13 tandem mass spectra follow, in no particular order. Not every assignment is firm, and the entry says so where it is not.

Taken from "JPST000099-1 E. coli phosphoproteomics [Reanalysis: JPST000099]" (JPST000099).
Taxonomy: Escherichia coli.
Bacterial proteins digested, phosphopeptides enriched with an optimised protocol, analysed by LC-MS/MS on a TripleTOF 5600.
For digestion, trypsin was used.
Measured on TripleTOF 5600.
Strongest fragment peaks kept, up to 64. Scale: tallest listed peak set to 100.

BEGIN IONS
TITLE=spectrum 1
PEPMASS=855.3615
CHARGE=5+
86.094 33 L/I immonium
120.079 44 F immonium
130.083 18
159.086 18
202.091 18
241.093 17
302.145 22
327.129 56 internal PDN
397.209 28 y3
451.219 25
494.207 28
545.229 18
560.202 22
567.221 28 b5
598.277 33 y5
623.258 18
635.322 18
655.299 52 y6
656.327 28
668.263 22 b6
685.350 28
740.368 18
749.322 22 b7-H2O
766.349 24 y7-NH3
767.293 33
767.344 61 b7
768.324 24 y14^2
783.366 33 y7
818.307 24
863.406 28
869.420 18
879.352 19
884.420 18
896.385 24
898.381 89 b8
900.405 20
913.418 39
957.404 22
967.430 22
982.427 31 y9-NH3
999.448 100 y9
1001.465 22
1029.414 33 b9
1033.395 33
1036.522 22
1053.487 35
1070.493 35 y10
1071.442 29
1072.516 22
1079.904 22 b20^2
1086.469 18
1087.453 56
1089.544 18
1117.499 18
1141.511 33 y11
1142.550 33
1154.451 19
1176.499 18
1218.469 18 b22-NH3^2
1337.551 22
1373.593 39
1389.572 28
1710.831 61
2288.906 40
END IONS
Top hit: DGEHQTVMMGWTGDN(+0.98)GDPDNFFATLFSC(+57.02)AASEQGSNYSK
Assignment confidence: low
Runners-up: DGEHQTVMMGWTGDNGDPDNFFATLFSC(+57.02)AASEQGSNYSK at M+1, very low; DGEHQTVMMGWTGDNGDPDN(+0.98)FFATLFSC(+57.02)AASEQGSNYSK, very low
A deamidated peptide is hard to tell from a heavier isotope of the unmodified one.
Protein: Dipeptide-binding protein (dppA, P23847); Organism: Escherichia coli

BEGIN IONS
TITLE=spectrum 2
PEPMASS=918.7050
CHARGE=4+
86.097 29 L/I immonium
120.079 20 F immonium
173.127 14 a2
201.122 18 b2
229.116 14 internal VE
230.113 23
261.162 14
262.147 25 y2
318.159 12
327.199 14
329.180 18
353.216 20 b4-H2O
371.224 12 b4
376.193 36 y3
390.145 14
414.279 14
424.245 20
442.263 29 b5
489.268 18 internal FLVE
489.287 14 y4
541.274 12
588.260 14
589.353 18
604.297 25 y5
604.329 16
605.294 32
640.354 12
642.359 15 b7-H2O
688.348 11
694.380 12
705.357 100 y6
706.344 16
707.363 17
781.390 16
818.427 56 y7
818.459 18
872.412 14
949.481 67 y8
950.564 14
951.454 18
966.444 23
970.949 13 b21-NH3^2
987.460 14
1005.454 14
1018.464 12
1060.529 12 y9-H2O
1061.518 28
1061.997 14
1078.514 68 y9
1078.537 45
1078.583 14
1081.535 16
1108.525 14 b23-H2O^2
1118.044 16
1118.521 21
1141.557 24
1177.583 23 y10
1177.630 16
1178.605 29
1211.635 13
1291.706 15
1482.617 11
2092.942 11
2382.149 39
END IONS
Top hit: SLIGAFAGSNPAAFHAEDGSGYLFLVEMLTDLNSR at M+1
Assignment confidence: fairly high
Runners-up: SLIGAFAGSN(+0.98)PAAFHAEDGSGYLFLVEMLTDLNSR, very low
A deamidated peptide is hard to tell from a heavier isotope of the unmodified one.
Formula: C164H248N42O52S; Bonds covered: 12 of 34; Protein: Aminopeptidase N (pepN, P04825); Organism: Escherichia coli; Order taken from the database: S1-L2, I3-G4, F6-L25, S34-R35

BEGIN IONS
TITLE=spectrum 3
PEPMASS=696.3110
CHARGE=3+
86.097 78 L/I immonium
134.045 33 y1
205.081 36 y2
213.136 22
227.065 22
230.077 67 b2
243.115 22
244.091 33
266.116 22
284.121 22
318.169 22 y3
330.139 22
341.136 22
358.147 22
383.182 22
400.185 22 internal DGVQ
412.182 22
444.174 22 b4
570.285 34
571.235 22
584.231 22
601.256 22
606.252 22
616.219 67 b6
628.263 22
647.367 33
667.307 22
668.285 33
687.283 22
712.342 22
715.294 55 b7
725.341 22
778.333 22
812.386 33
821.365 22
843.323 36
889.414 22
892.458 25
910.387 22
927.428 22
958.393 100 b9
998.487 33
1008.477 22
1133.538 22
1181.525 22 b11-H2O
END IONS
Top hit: NDVDDGVQDIQNDVNQLAD
Assignment confidence: fairly high
Formula: C83H131N25O38; Bonds covered: 8 of 18; Protein: Uncharacterized protein YgaM (ygaM, P0ADQ9); Organism: Escherichia coli; Order taken from the database: N1-D2, V3-D4, D5-G6, Q8-D9, I10-Q16

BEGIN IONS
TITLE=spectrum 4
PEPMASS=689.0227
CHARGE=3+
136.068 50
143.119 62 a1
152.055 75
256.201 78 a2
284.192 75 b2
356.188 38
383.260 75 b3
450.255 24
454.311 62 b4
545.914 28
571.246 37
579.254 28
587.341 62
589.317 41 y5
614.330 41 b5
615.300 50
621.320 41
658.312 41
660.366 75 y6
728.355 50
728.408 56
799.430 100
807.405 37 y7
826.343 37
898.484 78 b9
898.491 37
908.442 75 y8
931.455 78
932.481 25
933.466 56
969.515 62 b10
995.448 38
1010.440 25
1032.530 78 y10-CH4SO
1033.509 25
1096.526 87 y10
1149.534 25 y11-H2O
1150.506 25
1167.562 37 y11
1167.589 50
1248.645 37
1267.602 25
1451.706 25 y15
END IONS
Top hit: (+57.02)-IIVAC(+57.02)GGAVATSTM(+15.99)AAEEIK
Assignment confidence: low

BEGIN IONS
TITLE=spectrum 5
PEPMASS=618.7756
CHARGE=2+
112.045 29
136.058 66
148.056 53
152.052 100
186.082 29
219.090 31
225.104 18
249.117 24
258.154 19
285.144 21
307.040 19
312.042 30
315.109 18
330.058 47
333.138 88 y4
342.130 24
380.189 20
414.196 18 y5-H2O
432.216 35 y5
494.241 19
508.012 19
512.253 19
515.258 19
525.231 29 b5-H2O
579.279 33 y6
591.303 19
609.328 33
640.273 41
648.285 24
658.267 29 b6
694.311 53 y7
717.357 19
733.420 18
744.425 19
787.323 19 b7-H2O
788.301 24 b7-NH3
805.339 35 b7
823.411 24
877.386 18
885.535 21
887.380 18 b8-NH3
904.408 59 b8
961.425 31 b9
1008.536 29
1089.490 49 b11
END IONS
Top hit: EGQ(+0.98)NLDFVGGAE
Assignment confidence: low
Runners-up: EGQN(+0.98)LDFVGGAE, low
Positional isomers that this scan does not fully resolve.
Protein: Large ribosomal subunit protein uL23 (rplW, P0ADZ2); Organism: Escherichia coli

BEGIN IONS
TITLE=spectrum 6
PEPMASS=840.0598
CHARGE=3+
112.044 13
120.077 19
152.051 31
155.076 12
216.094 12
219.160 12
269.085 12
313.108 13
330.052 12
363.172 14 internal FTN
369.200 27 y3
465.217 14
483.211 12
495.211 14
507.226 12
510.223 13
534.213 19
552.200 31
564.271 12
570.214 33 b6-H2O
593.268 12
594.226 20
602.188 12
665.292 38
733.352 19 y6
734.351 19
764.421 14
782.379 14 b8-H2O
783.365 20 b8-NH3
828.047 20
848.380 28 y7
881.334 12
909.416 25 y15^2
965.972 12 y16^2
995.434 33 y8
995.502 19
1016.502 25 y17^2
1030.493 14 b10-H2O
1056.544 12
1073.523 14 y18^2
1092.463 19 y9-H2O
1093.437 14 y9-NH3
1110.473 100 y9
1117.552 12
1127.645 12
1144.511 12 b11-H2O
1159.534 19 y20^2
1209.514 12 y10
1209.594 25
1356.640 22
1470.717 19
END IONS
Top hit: EAGDNTIVFTNFVDFDSSW(+3.99)GHR
Assignment confidence: low

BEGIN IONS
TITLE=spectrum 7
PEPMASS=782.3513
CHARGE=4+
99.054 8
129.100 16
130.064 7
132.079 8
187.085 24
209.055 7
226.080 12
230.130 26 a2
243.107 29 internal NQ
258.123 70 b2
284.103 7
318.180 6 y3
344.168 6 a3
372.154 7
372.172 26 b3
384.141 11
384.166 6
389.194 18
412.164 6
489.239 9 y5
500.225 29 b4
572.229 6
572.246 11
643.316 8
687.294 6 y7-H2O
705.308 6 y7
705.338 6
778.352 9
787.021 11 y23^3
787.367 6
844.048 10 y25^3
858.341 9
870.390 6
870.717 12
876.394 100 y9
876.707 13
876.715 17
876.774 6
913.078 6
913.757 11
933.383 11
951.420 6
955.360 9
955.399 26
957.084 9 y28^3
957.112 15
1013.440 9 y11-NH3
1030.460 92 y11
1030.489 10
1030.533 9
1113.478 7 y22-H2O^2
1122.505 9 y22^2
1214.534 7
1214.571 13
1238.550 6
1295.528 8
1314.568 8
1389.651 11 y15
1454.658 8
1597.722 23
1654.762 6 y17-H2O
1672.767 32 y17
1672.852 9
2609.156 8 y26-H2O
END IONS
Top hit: AWNQPGNN(+0.98)GQDRDPWGSSKPGGNSEGNGNK
Assignment confidence: medium
Runners-up: AWNQPGN(+0.98)NGQDRDPWGSSKPGGNSEGNGNK, very low; AWNQPGNNGQDRDPWGSSKPGGNSEGNGNK at M+1, very low
Protein: Protein HflK (hflK, P0ABC8); Organism: Escherichia coli

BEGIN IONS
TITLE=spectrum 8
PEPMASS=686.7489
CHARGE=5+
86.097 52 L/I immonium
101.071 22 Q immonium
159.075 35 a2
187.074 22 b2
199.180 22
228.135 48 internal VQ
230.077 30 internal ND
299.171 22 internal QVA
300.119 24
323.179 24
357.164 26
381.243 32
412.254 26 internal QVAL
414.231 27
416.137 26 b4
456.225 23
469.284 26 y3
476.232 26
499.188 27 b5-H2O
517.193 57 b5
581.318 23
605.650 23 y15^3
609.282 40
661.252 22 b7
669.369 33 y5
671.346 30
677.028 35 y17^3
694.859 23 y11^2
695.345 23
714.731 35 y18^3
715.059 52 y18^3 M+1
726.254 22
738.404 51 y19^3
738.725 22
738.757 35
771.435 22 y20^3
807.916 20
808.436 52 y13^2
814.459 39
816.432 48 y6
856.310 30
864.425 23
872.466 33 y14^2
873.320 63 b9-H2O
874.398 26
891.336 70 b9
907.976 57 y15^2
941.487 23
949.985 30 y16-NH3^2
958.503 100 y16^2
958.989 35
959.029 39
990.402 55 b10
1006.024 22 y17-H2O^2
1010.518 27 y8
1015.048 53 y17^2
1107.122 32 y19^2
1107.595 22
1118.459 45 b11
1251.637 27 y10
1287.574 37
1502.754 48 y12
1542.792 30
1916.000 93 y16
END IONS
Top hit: DANDTGSTEVQVALLTAQINHLQGHFAEH(+57.02)KK
Assignment confidence: low
Runners-up: DANDTGSTEVQVALLTAQINHLQGHFAEHK(+57.02)K, very low
Positional isomers that this scan does not fully resolve.

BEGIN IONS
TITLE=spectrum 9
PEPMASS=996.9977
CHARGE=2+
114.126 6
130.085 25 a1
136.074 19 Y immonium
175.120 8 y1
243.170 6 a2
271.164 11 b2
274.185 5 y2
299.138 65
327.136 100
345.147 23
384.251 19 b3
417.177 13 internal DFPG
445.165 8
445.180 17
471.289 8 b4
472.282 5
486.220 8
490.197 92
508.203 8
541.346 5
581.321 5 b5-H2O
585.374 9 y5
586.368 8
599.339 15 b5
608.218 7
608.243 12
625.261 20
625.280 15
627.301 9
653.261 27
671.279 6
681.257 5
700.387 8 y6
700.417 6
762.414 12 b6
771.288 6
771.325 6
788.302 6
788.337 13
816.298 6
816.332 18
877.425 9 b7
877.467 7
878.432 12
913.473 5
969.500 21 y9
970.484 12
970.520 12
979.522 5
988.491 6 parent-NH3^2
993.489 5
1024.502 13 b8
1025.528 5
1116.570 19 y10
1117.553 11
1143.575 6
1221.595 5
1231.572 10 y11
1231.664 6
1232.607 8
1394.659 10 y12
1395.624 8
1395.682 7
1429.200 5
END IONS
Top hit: (+28.03)-ELLSQYDFPGDDTPIVR
Assignment confidence: fairly high
Formula: C90H137N21O30; Bonds covered: 11 of 16; Protein: Elongation factor Tu (tufA, P0A6N3); Organism: Escherichia coli; Order taken from the database: E1-L2, P9-D11, T13-I15

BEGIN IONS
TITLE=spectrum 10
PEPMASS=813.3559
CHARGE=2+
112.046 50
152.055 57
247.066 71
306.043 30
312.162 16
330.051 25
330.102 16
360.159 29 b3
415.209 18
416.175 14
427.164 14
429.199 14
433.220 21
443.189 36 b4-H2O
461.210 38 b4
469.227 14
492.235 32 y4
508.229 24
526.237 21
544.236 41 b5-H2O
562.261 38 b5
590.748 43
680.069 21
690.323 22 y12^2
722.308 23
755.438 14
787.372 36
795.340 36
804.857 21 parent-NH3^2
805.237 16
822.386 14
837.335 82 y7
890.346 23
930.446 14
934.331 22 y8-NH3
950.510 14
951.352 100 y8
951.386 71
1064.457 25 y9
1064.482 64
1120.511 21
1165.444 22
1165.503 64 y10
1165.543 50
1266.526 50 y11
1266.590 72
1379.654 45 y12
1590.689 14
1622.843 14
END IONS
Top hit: MDLTTLNDDDTDEK
Assignment confidence: fairly high
Formula: C64H104N16O31S; Bonds covered: 7 of 13; Protein: Deoxyribose-phosphate aldolase (deoC, Q8XB36); Organism: Escherichia coli; Order taken from the database: M1-D2, T11-K14

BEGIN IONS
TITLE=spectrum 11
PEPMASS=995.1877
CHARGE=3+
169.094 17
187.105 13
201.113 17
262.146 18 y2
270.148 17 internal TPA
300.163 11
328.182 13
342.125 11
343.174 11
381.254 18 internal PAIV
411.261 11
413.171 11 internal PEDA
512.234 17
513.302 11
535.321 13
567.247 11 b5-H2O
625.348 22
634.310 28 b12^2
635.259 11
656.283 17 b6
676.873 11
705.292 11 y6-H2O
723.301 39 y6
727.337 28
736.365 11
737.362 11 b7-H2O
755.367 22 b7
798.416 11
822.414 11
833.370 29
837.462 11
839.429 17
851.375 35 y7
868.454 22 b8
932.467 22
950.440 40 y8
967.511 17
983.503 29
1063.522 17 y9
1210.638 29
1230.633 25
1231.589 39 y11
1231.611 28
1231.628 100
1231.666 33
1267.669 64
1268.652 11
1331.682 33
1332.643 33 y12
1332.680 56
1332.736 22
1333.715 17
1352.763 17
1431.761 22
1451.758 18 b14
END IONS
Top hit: DKPEDAVLDVQGIATVTPAIVQAC(+57.02)TQ(+0.98)DK
Assignment confidence: fairly high
Formula: C127H211N33O47S; Bonds covered: 12 of 27; Protein: Acid stress chaperone HdeA (hdeA, P0AET0); Organism: Escherichia coli; Order taken from the database: D1-A6, D9-G12, I13-A14, T15-V16, P18-A19, A23-Q26, D27-K28

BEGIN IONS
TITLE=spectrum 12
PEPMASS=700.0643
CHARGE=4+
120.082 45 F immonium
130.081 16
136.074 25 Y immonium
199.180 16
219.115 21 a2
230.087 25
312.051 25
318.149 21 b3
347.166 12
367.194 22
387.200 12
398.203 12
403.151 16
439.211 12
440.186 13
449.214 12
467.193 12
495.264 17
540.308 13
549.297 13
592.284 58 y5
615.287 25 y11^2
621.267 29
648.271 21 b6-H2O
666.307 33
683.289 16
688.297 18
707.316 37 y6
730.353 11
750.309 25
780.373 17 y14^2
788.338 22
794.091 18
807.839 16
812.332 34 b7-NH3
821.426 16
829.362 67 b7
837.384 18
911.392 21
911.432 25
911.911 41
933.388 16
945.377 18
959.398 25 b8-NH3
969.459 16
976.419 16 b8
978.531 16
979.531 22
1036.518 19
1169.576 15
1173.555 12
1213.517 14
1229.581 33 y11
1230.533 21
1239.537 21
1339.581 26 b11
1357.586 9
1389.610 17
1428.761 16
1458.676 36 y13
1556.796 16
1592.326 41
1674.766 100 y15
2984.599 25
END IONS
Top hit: M(+15.99)VAFSNYFFDTTQGHSQIN(+0.98)GC(+57.02)TVR
Assignment confidence: fairly high
Formula: C121H177N33O40S2; Bonds covered: 9 of 23; Protein: Tryptophanase (tnaA, Q8XB34); Organism: Escherichia coli; Order taken from the database: M1-A3, F4-Y7, T12-Q13, G14-I18, G20-R24

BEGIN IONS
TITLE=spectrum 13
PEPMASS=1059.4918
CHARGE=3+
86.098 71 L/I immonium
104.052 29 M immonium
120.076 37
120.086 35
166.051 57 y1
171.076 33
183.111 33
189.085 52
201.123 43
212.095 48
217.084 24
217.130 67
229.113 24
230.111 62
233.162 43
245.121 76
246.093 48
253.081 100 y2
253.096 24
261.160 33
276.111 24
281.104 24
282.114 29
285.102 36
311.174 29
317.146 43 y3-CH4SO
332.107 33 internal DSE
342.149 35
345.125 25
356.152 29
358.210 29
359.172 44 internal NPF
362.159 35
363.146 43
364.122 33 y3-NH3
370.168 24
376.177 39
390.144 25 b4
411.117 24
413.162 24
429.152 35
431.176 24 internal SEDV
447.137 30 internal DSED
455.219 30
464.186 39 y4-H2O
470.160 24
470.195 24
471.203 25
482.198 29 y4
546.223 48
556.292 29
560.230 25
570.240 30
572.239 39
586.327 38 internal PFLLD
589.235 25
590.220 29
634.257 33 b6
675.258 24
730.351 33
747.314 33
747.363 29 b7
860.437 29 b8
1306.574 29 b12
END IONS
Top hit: SGMNPFLLDSEDVFIDLLTDSGTGAVTQSM(+15.99)
Assignment confidence: fairly high
Formula: C136H214N32O51S2; Bonds covered: 8 of 29; Protein: Tryptophanase (tnaA, Q8XB34); Organism: Escherichia coli; Order taken from the database: S1-N4, P5-F6, D9-D12, V13-V26, T27-Q28